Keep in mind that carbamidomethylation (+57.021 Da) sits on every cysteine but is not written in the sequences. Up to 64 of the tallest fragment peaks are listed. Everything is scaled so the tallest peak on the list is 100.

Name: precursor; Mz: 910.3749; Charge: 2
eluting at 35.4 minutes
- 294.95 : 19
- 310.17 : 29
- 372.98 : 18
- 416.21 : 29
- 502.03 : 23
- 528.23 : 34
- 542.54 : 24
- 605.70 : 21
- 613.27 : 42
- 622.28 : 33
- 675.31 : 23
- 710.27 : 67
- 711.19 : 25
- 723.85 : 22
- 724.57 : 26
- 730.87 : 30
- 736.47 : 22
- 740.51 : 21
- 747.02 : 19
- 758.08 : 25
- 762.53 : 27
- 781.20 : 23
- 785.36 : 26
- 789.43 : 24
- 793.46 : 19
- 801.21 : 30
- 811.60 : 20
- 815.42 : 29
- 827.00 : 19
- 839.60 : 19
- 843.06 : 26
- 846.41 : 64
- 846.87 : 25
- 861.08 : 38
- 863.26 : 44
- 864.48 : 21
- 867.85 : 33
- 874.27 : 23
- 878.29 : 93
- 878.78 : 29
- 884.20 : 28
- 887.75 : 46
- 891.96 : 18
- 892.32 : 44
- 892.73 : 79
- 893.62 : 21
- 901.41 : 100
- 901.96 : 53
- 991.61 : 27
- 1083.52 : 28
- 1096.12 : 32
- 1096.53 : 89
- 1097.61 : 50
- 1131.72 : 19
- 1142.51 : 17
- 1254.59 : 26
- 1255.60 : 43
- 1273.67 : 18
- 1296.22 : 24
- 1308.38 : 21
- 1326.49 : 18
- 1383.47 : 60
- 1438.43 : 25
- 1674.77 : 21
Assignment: M(ox)SAMESASNNASEM(ox)ISK [leaning]; alternatively MSAM(ox)ESASNNASEM(ox)ISK [doubtful]
The doubt is over which residue is modified.
Taxon: Prymnesium parvum
Observed mass: 1818.735 Da
Fragment annotation for the first candidate:
710.27: y6
711.19: y6 isotope
758.08: y14 2+
781.20: y7
793.46: y15 2+
901.41: precursor-H2O 2+
1096.53: y10
1097.61: y10 isotope
1254.59: y12
1308.38: b13-H2O
1326.49: b13
1383.47: y13

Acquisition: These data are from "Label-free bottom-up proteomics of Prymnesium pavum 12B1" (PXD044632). Sample from Prymnesium parvum. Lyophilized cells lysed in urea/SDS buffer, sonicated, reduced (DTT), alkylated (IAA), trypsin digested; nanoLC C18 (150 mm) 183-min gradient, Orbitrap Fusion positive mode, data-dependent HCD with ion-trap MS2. Sample details: strain: 12B1; material: lyophilized cell pellet; extract: tryptic peptides (urea/SDS lysate). Peptides were generated by digestion with trypsin. Fragment spectra were generated by CID and measured on Orbitrap Fusion. Fragment m/z values are accurate only to about 0.5.